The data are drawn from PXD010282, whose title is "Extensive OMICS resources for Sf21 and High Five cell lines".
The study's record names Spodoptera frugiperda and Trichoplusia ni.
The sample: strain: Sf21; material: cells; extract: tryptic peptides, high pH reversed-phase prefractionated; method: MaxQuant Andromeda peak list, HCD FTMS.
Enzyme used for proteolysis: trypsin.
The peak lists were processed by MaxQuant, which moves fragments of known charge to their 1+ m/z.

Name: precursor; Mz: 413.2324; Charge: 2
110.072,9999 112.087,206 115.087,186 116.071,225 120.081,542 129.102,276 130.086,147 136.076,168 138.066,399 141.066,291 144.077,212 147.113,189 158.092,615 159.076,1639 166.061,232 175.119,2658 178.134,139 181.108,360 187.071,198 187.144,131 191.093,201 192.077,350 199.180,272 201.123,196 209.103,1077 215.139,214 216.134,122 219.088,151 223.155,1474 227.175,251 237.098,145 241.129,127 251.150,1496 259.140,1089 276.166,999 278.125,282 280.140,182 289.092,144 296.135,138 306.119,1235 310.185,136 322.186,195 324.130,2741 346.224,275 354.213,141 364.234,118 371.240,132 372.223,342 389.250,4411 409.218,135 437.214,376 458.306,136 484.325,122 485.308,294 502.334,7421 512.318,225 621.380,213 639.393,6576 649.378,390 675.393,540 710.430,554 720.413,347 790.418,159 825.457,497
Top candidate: DAHLLTR (confidence 0.99)
Molecular formula: C35H60N12O11 | Calculated monoisotopic mass: 824.4505 Da | Bonds covered: 6 of 6 | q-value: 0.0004 | Peptide ends: one end was not made by the enzyme
Fragment assignments:
110.072	imm H
112.087	imm R-NH3
158.092	y1-NH3
159.076	a2
175.119	y1
181.108	internal AH-CO
187.071	b2
187.144	internal LT-CO
199.180	internal LL-CO
209.103	internal AH
215.139	internal LT
223.155	internal HL-CO
227.175	internal LL
251.150	internal HL
259.140	y2-NH3
276.166	y2
296.135	a3
306.119	b3-H2O
322.186	internal AHL
324.130	b3
364.234	internal HLL
371.240	y3-H2O
372.223	y3-NH3
389.250	y3
409.218	a4
437.214	b4
484.325	y4-H2O
485.308	y4-NH3
502.334	y4
621.380	y5-H2O
639.393	y5
710.430	y6
825.457	parent